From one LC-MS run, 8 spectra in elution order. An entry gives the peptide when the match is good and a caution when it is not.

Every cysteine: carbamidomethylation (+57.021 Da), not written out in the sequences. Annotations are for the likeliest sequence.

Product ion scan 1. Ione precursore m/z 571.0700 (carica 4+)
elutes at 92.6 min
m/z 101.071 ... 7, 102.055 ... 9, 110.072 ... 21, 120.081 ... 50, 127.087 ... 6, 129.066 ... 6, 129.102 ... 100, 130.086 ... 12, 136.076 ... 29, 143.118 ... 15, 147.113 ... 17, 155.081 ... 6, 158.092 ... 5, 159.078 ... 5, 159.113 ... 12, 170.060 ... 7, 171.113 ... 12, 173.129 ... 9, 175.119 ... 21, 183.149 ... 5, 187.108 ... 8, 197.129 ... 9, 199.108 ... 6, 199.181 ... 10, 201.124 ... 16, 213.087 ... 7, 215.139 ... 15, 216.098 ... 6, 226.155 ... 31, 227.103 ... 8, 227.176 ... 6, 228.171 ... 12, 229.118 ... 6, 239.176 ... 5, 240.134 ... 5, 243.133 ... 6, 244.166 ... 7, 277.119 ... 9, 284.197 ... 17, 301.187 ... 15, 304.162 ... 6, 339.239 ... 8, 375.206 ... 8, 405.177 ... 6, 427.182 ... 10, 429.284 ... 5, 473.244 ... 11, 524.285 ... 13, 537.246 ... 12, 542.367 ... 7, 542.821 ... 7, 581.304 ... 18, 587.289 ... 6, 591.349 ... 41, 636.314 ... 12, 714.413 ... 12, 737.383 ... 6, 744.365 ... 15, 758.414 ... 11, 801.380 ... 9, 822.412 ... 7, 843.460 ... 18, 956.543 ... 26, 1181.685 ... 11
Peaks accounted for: [(147.113, "y1 +K"), (244.166, "y2 +P"), (301.187, "y3 +G"), (429.284, "y4 +K"), (542.367, "y5 +L"), (714.413, "y7 +GD"), (843.460, "y8 +E"), (956.543, "y9 +I"), (542.821, "y10++ +K"), (1181.685, "y11 +P"), (591.349, "y11++"), (228.171, "b2 +VK"), (375.206, "b3 +M(+15.99)"), (587.289, "b5 +PD"), (801.380, "b7 +VD"), (129.102, "y1-H2O"), (130.086, "y1-NH3"), (226.155, "y2-H2O"), (737.383, "b7-CH4SO"), (339.239, "int PKI"), (427.182, "int PDVD"), (102.055, "immonium E")]
Call: VKM(+15.99)PDVDISVPKIEGDLKGPK 0.99
Calculated monoisotopic mass: 2280.2399 Da
Protein: Neuroblast differentiation-associated protein AHNAK (AHNAK, Q09666)
Observed mass: 2280.251 Da

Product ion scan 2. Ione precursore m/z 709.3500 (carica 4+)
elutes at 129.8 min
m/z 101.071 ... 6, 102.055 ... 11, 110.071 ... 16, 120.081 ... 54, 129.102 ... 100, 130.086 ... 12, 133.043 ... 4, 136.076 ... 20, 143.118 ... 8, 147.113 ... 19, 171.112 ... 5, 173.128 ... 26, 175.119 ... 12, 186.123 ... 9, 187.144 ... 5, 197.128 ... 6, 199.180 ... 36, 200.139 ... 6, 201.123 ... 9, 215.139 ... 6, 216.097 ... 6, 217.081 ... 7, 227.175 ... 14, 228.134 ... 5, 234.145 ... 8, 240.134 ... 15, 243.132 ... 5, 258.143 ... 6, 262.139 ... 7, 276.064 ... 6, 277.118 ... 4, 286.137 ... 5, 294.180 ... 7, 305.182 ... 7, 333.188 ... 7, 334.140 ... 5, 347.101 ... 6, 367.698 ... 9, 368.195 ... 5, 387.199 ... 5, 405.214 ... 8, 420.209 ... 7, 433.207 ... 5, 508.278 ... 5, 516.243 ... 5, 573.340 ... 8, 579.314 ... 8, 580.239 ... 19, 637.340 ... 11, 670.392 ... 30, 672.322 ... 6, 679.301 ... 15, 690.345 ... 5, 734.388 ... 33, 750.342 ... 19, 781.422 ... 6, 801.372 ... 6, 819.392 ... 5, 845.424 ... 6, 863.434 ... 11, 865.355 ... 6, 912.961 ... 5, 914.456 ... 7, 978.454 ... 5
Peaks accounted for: [(147.113, "y1 +K"), (234.145, "y2 +S"), (305.182, "y3 +A"), (420.209, "y4 +D"), (580.239, "y5 +C"), (679.301, "y6 +V"), (750.342, "y7 +A"), (863.434, "y8 +L"), (227.175, "b2 +LL"), (912.961, "b18++"), (129.102, "y1-H2O"), (130.086, "y1-NH3"), (845.424, "y8-H2O"), (199.180, "a2"), (286.137, "int DVA"), (347.101, "int CDA"), (102.055, "immonium E"), (110.071, "immonium H"), (120.081, "immonium F"), (133.043, "immonium C(cam)"), (136.076, "immonium Y")]
Call: LLEAKGPVTDVAYSHDGAFLAVCDASK 0.90
Calculated monoisotopic mass: 2833.3956 Da
Protein: WD repeat-containing protein 1 (WDR1, O75083)
Observed mass: 2833.371 Da

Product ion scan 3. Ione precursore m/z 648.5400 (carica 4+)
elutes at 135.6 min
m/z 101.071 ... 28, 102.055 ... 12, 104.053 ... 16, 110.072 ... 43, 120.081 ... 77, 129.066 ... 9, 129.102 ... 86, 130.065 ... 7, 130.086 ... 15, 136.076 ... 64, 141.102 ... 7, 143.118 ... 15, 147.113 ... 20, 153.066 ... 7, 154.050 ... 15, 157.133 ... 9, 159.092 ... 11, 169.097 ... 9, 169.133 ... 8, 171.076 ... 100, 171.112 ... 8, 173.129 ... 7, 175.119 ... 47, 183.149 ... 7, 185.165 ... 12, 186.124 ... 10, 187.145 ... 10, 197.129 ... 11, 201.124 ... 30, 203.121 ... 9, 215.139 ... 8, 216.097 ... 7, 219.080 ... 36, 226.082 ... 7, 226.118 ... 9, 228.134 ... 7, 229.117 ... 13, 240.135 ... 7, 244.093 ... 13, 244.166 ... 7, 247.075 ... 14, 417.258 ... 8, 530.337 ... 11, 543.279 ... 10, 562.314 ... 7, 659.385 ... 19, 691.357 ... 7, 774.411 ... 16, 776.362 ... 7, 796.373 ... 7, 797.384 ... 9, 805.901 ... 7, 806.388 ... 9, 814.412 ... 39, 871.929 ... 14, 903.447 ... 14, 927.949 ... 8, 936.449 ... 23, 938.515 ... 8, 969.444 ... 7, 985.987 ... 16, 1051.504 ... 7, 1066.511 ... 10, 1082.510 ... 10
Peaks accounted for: [(175.119, "y1 +R"), (417.258, "y3 +NK"), (530.337, "y4 +I"), (659.385, "y5 +E"), (774.411, "y6 +D"), (903.447, "y7 +E"), (1066.511, "y8 +Y"), (814.412, "y12++"), (543.279, "y12+++"), (871.929, "y13++ +D"), (936.449, "y14++ +E"), (985.987, "y15++ +V"), (1051.504, "y16++ +M"), (247.075, "b2 +N(+0.98)M"), (805.901, "y12-NH3++"), (219.080, "a2"), (562.314, "int YRNK"), (101.071, "immonium Q"), (102.055, "immonium E"), (104.053, "immonium M"), (136.076, "immonium Y")]
Call: N(+0.98)MQDMVEDYRNKYEDEINKR 0.85 or anything else 0.15
Calculated monoisotopic mass: 2590.1428 Da
Protein: Keratin, type II cytoskeletal 1 (KRT1, P04264)
Observed mass: 2590.131 Da

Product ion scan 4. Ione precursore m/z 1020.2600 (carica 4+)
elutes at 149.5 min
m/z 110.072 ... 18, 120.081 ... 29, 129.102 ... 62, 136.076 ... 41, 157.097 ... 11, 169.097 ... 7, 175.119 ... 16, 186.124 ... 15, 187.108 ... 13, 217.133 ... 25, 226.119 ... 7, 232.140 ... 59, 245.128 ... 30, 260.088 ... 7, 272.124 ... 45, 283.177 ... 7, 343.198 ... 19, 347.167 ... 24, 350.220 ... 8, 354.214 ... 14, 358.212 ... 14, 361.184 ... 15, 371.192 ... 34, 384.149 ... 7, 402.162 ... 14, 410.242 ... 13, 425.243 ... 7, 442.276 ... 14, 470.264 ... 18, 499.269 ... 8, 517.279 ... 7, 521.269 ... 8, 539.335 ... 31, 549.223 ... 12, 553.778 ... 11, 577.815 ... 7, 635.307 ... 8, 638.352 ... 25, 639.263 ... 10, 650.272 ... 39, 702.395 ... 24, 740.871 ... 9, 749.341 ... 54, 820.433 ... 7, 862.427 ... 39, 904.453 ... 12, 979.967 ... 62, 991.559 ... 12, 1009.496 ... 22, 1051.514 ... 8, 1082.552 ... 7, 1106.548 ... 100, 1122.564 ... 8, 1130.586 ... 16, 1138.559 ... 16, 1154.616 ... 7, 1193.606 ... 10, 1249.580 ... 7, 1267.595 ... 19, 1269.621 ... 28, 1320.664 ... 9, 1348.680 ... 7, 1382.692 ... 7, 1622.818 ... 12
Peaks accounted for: [(175.119, "y1 +R"), (232.140, "y2 +G"), (347.167, "y3 +D"), (549.223, "y5 +SD"), (650.272, "y6 +T"), (749.341, "y7 +V"), (862.427, "y8 +I"), (1009.496, "y9 +F"), (1106.548, "y10 +P"), (553.778, "y10++"), (1622.818, "y15"), (1130.586, "y21++"), (157.097, "b2 +GV"), (272.124, "b3 +D"), (371.192, "b4 +V"), (470.264, "b5 +V"), (820.433, "b9"), (1122.564, "b12 +SNT"), (1269.621, "b13 +F"), (129.102, "a2"), (343.198, "a4"), (169.097, "int PA"), (186.124, "int GK"), (217.133, "int PF-CO"), (226.119, "int PAG"), (245.128, "int PF"), (354.214, "int PAGK"), (358.212, "int PFI"), (410.242, "int PPSK"), (517.279, "int PAGKY"), (638.352, "int PPSKEV"), (110.072, "immonium H"), (120.081, "immonium F"), (136.076, "immonium Y")]
Call: GVDVVVGGHSNTFLYTGN(+0.98)PPSKEVPAGKYPFIVTSDDGR 0.90 or GVDVVVGGHSNTFLYTGNPPSKEVPAGKYPFIVTSDDGR selected as M+1 0.05
Deamidation and a 13C precursor both add about 1 Da.
Calculated monoisotopic mass: 4077.0120 Da
Protein: 5'-nucleotidase (NT5E, P21589)
Observed mass: 4077.011 Da

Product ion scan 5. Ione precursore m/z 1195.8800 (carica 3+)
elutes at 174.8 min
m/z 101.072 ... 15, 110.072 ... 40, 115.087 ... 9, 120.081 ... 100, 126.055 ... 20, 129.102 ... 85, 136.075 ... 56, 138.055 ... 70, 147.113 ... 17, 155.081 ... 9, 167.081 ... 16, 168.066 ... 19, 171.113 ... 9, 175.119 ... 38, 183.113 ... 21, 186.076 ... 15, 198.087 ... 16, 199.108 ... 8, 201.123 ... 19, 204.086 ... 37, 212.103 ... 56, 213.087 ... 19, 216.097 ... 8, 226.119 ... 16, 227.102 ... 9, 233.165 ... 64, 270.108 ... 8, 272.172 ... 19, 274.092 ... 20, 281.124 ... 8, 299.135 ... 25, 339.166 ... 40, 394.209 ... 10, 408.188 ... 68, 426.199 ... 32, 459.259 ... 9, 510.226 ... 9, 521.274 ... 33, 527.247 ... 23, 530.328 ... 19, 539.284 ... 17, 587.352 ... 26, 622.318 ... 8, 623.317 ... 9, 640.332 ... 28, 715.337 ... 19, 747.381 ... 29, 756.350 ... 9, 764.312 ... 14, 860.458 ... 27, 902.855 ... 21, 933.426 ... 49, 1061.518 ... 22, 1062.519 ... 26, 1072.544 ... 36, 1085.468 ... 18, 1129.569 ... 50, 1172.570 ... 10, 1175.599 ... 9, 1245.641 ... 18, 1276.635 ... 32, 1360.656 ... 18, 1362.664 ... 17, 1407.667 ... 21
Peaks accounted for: [(147.113, "y1 +K"), (530.328, "y5"), (587.352, "y6 +G"), (747.381, "y7 +C"), (860.458, "y8 +I"), (1072.544, "y10 +PD"), (1129.569, "y11 +G"), (1276.635, "y12 +F"), (1407.667, "y13 +M"), (129.102, "y1-H2O"), (233.165, "a2"), (212.103, "int GPG"), (270.108, "int GPD"), (281.124, "int PNS-H2O"), (299.135, "int PNS"), (527.247, "int PNSLD"), (101.072, "immonium Q"), (110.072, "immonium H"), (120.081, "immonium F"), (136.075, "immonium Y")]
Call: LFPNSLDQTDMHGDSEYNIMFGPDICGPGTKK selected as M+1 0.85 or anything else 0.15
Calculated monoisotopic mass: 3583.6058 Da
Protein: Calreticulin (CALR, P27797)
Observed mass: 3584.618 Da (M+1 peak)

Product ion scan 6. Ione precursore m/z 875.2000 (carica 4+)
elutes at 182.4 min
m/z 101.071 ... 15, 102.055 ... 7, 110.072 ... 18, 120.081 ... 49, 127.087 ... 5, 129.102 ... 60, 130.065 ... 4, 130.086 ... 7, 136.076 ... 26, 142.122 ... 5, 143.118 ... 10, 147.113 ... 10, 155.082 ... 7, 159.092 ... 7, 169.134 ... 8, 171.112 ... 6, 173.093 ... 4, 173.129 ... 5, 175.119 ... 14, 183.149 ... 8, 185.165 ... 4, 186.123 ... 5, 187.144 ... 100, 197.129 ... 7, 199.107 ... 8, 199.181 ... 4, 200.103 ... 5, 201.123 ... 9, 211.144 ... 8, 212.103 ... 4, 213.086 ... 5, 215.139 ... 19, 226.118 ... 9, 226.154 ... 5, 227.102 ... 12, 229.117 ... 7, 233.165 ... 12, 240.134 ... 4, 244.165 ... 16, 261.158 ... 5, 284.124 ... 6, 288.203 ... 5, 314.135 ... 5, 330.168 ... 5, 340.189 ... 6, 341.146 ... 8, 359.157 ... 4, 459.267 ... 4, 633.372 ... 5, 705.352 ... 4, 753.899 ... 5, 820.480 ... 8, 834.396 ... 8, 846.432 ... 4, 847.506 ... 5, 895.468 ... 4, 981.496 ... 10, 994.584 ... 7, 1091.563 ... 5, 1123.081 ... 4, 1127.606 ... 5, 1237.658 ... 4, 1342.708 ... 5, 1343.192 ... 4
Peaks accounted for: [(147.113, "y1 +K"), (244.165, "y2 +P"), (633.372, "y5 +FNK"), (847.506, "y7 +TL"), (994.584, "y8 +F"), (1123.081, "y19++"), (215.139, "b2 +TL"), (330.168, "b3 +D"), (129.102, "y1-H2O"), (130.086, "y1-NH3"), (226.154, "y2-H2O"), (197.129, "b2-H2O"), (187.144, "a2"), (284.124, "int GPE"), (314.135, "int PES"), (340.189, "int PLE"), (705.352, "int PLEVHE"), (102.055, "immonium E"), (110.072, "immonium H"), (120.081, "immonium F")]
Call: TLDGPESNPLEVHEEPLSGKMEIFTLFNKPK selected as M+1 0.90
Calculated monoisotopic mass: 3495.7596 Da
Protein: Raftlin (RFTN1, Q14699)
Observed mass: 3496.771 Da (M+1 peak)

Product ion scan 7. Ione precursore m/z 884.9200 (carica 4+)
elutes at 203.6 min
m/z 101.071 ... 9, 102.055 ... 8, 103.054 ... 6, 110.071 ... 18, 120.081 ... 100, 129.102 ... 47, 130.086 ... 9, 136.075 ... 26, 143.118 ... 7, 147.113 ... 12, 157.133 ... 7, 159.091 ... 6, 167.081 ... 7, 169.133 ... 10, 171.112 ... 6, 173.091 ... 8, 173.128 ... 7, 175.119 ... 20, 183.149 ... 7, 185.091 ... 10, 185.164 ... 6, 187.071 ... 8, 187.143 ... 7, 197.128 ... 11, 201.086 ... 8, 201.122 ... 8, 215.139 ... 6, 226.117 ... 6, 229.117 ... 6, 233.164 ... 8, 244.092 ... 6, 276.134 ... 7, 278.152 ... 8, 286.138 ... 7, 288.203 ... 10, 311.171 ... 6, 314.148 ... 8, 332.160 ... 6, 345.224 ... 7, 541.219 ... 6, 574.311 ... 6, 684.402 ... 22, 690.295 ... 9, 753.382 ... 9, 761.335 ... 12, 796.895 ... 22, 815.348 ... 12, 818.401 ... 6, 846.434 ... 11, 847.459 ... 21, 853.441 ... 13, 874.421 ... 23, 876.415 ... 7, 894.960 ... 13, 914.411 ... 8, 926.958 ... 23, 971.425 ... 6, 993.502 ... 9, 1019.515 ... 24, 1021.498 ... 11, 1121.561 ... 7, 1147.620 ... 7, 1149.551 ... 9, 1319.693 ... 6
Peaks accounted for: [(175.119, "y1 +R"), (345.224, "y3 +AV"), (684.402, "y6 +PLE"), (847.459, "y7 +Y"), (1019.515, "y9 +GD"), (1147.620, "y10 +K"), (574.311, "y10++"), (1319.693, "y12 +TA"), (753.382, "y14++ +GE"), (796.895, "y15++ +S"), (853.441, "y16++ +L"), (244.092, "int DGA"), (286.138, "int DVA"), (102.055, "immonium E"), (136.075, "immonium Y")]
Call: (+42.01)-AEGSDVANAVLDGADCIMLSGETAKGDYPLEAVR 0.90
Calculated monoisotopic mass: 3535.6447 Da
Protein: Pyruvate kinase PKM (PKM, P14618)
Observed mass: 3535.651 Da

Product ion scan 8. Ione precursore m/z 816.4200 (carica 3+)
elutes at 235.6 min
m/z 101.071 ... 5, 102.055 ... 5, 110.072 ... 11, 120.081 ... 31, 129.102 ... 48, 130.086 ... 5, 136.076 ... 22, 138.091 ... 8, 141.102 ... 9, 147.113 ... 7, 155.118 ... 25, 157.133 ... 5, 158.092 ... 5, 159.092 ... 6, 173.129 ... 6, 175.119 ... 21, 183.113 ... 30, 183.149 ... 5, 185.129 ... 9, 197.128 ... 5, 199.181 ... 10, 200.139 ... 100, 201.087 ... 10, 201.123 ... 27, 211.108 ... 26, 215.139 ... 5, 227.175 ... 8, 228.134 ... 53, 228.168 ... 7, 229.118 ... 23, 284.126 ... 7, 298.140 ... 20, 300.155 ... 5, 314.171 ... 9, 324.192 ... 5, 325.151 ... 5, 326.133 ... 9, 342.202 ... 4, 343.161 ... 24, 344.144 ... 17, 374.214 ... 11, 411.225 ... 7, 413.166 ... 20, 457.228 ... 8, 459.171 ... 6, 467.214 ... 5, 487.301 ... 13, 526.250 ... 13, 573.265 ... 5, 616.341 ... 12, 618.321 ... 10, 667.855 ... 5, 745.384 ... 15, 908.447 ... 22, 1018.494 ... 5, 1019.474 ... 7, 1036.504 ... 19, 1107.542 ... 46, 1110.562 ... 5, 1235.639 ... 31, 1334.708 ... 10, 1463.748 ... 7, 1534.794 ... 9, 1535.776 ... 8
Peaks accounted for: [(175.119, "y1 +R"), (374.214, "y3 +AQ"), (487.301, "y4 +I"), (616.341, "y5 +E"), (745.384, "y6 +E"), (908.447, "y7 +Y"), (1036.504, "y8 +Q"), (1107.542, "y9 +A"), (229.118, "b2 +N(+0.98)L"), (344.144, "b3 +D"), (457.228, "b4 +L"), (158.092, "y1-NH3"), (1018.494, "y8-H2O"), (1019.474, "y8-NH3"), (211.108, "b2-H2O"), (326.133, "b3-H2O"), (201.123, "a2"), (300.155, "int AEV"), (314.171, "int IAE"), (342.202, "int LDL"), (101.071, "immonium Q"), (102.055, "immonium E"), (136.076, "immonium Y")]
Call: N(+0.98)LDLDSIIAEVRAQYEEIAQR 0.60 or NLDLDSIIAEVR(+0.98)AQYEEIAQR 0.20 or NLDLDSIIAEVRAQYEEIAQR selected as M+1 0.10 or NLDLDSIIAEVRAQ(+0.98)YEEIAQR 0.05
Protein: Keratin, type II cytoskeletal 4 (KRT4, P19013)
Observed mass: 2446.238 Da

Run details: The material is from Homo sapiens. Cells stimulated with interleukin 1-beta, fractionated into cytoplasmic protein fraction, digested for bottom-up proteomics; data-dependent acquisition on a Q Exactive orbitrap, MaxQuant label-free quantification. Digestion protease: trypsin. The technique used to fragment the peptides was HCD.